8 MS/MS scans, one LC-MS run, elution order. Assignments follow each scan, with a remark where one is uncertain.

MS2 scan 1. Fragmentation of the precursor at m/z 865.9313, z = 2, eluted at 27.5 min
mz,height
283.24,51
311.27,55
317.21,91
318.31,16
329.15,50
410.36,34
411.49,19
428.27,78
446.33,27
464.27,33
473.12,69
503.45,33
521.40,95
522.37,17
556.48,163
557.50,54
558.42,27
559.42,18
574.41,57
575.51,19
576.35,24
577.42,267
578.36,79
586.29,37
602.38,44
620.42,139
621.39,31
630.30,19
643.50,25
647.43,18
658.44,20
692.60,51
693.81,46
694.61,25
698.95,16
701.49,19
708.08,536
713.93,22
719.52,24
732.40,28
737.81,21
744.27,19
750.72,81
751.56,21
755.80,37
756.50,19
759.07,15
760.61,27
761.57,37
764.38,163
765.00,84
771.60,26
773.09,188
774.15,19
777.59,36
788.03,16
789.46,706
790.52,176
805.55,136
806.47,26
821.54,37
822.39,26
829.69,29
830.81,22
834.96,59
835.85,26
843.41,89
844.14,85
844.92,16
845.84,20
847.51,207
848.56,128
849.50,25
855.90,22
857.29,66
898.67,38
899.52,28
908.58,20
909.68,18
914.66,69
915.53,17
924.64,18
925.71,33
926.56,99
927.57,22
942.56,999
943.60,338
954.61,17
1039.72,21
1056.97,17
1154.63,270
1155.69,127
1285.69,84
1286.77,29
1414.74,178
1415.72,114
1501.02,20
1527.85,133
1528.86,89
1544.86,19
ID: GELTRTFHPDMEIK[Carbamidomethyl]
Assignment confidence: fair, 75%
Next best: another sequence or form - speculative, 25%
What each peak is: 317.21 [y2], 446.33 [y3], 577.42 [y4], 789.46 [y6], 926.56 [y7], 773.09 [y12^2], 658.44 [b6], 805.55 [b7], 942.56 [b8], 1039.72 [b9], 1154.63 [b10], 1285.69 [b11], 1414.74 [b12], 708.08 [b12^2], 1527.85 [b13], 428.27 [y3-H2O], 283.24 [b3-NH3], 777.59 [a7], 914.66 [a8], 578.36 [y4+i], 790.52 [y6+i], 806.47 [b7+i], 927.57 [y7+i], 943.60 [b8+i], 1155.69 [b10+i], 1286.77 [b11+i], 1415.72 [b12+i], 1528.86 [b13+i]

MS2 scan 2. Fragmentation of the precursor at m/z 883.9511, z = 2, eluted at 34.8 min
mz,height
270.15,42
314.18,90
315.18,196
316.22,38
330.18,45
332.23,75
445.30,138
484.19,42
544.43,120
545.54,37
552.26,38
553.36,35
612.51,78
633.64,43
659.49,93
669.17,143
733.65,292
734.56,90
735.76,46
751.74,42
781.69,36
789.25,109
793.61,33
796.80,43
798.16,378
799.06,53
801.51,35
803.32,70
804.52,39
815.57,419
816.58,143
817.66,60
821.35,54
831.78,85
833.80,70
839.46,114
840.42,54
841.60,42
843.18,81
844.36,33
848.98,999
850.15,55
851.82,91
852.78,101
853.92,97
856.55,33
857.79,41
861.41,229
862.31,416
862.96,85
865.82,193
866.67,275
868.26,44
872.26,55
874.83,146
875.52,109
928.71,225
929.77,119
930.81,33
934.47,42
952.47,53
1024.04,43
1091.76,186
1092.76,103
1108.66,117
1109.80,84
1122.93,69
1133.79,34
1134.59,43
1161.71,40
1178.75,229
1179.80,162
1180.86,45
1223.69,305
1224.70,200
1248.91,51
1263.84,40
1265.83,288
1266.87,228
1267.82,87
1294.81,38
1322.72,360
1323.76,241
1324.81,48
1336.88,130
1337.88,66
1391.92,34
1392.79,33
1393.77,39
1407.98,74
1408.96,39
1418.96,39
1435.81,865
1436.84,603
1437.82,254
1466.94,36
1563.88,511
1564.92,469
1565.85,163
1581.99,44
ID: no peptide assigned

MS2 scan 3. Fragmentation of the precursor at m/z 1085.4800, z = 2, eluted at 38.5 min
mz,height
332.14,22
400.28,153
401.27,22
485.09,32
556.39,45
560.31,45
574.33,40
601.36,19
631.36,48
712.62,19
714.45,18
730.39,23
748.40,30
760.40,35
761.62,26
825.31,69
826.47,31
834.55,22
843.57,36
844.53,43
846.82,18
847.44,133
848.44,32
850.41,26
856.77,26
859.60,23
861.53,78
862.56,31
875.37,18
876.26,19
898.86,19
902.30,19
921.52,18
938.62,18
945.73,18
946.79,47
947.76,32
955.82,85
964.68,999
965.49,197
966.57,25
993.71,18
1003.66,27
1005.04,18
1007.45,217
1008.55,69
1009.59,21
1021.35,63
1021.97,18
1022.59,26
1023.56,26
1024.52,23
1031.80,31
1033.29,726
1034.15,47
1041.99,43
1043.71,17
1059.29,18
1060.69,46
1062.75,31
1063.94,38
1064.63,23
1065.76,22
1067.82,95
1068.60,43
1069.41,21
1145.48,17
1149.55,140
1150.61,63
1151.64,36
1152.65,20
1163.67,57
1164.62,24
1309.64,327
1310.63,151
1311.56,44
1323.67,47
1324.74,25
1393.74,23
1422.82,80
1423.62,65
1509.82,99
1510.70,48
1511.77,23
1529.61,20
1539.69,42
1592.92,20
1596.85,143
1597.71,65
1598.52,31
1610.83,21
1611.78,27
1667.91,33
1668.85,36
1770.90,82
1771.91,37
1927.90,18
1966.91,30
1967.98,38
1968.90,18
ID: no reliable match

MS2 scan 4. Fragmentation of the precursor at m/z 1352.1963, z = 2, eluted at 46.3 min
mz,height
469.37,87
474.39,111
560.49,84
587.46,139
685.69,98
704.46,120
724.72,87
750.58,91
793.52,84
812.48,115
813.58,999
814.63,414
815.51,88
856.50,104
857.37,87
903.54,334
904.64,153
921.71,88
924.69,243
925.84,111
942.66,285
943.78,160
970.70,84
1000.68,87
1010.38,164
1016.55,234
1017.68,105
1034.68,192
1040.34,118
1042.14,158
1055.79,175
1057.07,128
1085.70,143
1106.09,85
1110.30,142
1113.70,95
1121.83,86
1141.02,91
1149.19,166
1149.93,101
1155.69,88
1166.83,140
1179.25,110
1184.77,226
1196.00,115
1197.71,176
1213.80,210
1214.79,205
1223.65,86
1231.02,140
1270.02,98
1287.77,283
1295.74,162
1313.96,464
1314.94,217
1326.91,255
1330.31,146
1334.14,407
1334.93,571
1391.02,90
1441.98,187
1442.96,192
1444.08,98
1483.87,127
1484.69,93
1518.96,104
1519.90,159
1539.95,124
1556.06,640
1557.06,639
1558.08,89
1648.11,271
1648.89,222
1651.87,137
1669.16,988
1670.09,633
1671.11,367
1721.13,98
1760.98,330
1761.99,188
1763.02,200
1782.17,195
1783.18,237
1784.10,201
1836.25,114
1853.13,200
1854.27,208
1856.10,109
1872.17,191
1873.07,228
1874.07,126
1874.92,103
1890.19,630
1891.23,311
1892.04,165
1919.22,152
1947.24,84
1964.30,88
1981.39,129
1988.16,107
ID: ELYSQTQAILN[Deamidated]KEEIEPEIMPVK
Assignment confidence: good, 95%
Next best: nothing close
Bond coverage: 12 of 22
What each peak is: 474.39 [y4], 587.46 [y5], 813.58 [y7], 942.66 [y8], 1055.79 [y9], 1184.77 [y10], 1313.96 [y11], 1441.98 [y12], 1670.09 [y14], 1783.18 [y15], 1149.93 [y20^2], 921.71 [b8], 1034.68 [b9], 1391.02 [b12], 1519.90 [b13], 1988.16 [b17], 924.69 [y8-H2O], 1166.83 [y10-H2O], 1539.95 [y13-NH3], 704.46 [b6-H2O], 903.54 [b8-H2O], 1016.55 [b9-H2O], 814.63 [y7+i], 925.84 [y8-H2O+i], 943.78 [y8+i], 1314.94 [y11+i], 1442.96 [y12+i], 1671.11 [y14+i], 1784.10 [y15+i]

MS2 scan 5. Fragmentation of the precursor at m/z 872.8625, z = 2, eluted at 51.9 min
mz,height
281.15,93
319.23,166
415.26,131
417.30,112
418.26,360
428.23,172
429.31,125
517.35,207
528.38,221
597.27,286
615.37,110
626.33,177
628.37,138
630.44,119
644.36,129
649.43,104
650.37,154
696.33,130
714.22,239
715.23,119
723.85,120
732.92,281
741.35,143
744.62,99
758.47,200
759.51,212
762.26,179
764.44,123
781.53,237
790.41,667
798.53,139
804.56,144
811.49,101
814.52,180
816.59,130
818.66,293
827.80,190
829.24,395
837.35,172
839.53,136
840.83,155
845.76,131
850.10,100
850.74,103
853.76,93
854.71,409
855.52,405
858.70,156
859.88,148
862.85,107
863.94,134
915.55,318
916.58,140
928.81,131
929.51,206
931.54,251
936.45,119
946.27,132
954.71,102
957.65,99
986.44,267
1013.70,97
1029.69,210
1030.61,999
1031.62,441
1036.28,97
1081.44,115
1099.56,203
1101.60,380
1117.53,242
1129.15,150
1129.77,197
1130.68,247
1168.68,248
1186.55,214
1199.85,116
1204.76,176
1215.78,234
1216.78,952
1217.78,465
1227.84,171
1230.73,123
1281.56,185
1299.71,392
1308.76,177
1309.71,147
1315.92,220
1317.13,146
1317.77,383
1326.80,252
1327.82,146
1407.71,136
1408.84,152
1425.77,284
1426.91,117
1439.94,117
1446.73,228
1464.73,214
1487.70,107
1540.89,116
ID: EKQEEDGN[Deamidated]GESLFDF
Assignment confidence: firm, 99%
Next best: nothing close
Bond coverage: 10 of 14
What each peak is: 281.15 [y2], 428.23 [y3], 628.37 [y5], 814.52 [y7], 929.51 [y8], 986.44 [y9], 1101.60 [y10], 1230.73 [y11], 1487.70 [y13], 644.36 [b5], 759.51 [b6], 816.59 [b7], 931.54 [b8], 1117.53 [b10], 1317.77 [b12], 1464.73 [b13], 790.41 [b14^2], 626.33 [b5-H2O], 741.35 [b6-H2O], 798.53 [b7-H2O], 1099.56 [b10-H2O], 1186.55 [b11-H2O], 1299.71 [b12-H2O], 1446.73 [b13-H2O], 863.94 [p-H2O^2]

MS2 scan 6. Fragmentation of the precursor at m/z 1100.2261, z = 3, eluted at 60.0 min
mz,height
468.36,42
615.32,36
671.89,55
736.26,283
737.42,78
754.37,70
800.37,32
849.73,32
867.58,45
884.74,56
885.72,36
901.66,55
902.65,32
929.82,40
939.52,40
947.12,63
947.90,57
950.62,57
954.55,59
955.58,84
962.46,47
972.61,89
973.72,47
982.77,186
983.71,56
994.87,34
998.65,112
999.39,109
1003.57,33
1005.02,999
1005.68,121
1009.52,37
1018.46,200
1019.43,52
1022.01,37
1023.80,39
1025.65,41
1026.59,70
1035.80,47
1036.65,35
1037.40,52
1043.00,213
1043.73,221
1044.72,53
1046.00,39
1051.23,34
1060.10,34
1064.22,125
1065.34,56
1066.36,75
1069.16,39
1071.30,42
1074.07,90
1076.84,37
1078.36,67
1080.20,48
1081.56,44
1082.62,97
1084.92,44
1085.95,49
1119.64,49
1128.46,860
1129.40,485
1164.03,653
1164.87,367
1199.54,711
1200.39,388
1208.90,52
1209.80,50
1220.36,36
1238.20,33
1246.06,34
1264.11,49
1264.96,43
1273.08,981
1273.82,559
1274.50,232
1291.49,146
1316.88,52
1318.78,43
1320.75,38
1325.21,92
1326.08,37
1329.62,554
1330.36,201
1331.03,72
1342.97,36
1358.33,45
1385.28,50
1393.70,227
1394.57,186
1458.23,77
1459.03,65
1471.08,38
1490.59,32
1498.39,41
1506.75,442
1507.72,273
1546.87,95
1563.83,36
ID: ATNPEQLFAAGYAAC[Carbamidomethyl]FDSALQ[Deamidated]LVARTERVK
Assignment confidence: good, 90%
Next best: nothing close
Bond coverage: 12 of 29
What each peak is: 867.58 [y15^2], 982.77 [y17^2], 1018.46 [y18^2], 1128.46 [y20^2], 1164.03 [y21^2], 1199.54 [y22^2], 1273.08 [y23^2], 1329.62 [y24^2], 1393.70 [y25^2], 1458.23 [y26^2], 1506.75 [y27^2], 1005.02 [y27^3], 1563.83 [y28^2], 1043.00 [y28^3], 754.37 [b7], 1043.73 [b10], 955.58 [b9-NH3], 1082.62 [b11-H2O], 1325.21 [b25-H2O^2], 736.26 [b7-H2O or y13^2], 972.61 [b9 or y26^3], 1044.72 [b10+i]

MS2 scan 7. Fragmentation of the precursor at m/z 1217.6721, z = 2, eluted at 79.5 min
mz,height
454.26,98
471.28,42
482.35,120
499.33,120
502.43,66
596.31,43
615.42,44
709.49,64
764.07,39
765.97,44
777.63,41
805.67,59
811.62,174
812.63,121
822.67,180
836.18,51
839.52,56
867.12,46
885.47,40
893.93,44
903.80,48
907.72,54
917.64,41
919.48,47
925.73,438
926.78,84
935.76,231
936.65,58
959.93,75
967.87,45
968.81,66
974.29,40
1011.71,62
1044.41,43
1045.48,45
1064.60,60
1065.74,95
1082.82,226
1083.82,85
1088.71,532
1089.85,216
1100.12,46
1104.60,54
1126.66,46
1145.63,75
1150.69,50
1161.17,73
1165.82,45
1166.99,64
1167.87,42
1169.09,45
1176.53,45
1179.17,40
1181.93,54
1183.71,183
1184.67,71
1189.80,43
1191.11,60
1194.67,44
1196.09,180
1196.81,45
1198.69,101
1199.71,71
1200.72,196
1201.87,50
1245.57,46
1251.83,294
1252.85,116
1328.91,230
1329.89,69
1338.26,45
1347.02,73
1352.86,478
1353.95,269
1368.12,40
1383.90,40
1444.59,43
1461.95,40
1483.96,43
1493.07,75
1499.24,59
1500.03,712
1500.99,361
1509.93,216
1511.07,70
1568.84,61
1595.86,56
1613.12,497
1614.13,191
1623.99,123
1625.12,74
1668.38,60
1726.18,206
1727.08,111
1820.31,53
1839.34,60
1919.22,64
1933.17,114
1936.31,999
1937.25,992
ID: N[Deamidated]GVNIPIILFTYYNPVLQLNK
Assignment confidence: fair, 65%
Next best: NGVN[Deamidated]IPIILFTYYNPVLQLNK - speculative, 25%
What each peak is, assuming the first: 502.43 [y4], 615.42 [y5], 811.62 [y7], 925.73 [y8], 1088.71 [y9], 1251.83 [y10], 1352.86 [y11], 1500.03 [y12], 1613.12 [y13], 1726.18 [y14], 1839.34 [y15], 1936.31 [y16], 968.81 [y16^2], 499.33 [b5], 709.49 [b7], 822.67 [b8], 935.76 [b9], 1082.82 [b10], 1183.71 [b11], 1347.02 [b12], 1509.93 [b13], 1623.99 [b14], 1933.17 [b17], 1919.22 [y16-NH3], 482.35 [b5-NH3], 805.67 [b8-NH3], 917.64 [b9-H2O], 1065.74 [b10-NH3], 1165.82 [b11-H2O], 1328.91 [b12-H2O], 926.78 [y8+i], 936.65 [b9+i], 1083.82 [b10+i], 1089.85 [y9+i], 1184.67 [b11+i], 1252.85 [y10+i], 1353.95 [y11+i], 1500.99 [y12+i], 1511.07 [b13+i], 1614.13 [y13+i], 1625.12 [b14+i], 1727.08 [y14+i], 1937.25 [y16+i]

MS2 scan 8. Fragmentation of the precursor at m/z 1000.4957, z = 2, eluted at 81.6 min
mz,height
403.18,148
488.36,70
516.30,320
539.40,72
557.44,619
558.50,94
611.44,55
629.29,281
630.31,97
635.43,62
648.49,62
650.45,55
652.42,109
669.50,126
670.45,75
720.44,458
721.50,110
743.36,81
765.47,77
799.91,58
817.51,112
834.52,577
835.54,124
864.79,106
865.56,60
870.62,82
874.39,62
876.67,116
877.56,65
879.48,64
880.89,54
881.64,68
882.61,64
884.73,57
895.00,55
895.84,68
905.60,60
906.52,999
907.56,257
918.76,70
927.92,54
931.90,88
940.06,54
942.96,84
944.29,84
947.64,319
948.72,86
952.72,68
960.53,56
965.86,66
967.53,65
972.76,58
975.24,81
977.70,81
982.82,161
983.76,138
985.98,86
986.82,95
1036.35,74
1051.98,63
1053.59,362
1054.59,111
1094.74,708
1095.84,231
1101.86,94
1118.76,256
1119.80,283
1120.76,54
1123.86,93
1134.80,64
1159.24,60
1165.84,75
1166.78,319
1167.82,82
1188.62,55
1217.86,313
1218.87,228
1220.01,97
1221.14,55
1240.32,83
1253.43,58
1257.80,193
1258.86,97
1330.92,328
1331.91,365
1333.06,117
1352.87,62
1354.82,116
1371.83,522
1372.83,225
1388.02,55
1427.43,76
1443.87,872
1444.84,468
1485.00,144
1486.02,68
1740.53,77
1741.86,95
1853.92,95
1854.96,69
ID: [Formyl]-MQDLINYFLNYPEALK
Assignment confidence: good, 85%
Next best: another sequence or form - speculative, 15%
Bond coverage: 10 of 15
What each peak is: 557.44 [y5], 720.44 [y6], 834.52 [y7], 947.64 [y8], 1094.74 [y9], 1257.80 [y10], 1371.83 [y11], 1485.00 [y12], 403.18 [b3], 516.30 [b4], 743.36 [b6], 906.52 [b7], 1053.59 [b8], 1166.78 [b9], 1443.87 [b11], 1853.92 [b15], 539.40 [y5-H2O], 817.51 [y7-NH3], 1354.82 [y11-NH3], 611.44 [b5-H2O], 488.36 [a4], 558.50 [y5+i], 721.50 [y6+i], 835.54 [y7+i], 907.56 [b7+i], 948.72 [y8+i], 1054.59 [b8+i], 1095.84 [y9+i], 1167.82 [b9+i], 1258.86 [y10+i], 1372.83 [y11+i], 1444.84 [b11+i], 1486.02 [y12+i], 1854.96 [b15+i]

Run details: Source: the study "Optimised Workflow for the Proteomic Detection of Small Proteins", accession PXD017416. The sample was sourced from Bacillus subtilis subsp. subtilis str. 168. The sample: strain: 168 trp+; material: cells (intracellular proteins); extract: Lys-C digest; method: LTQ Orbitrap Elite, CID. These are CID spectra. Fragment m/z values are accurate only to about 0.5.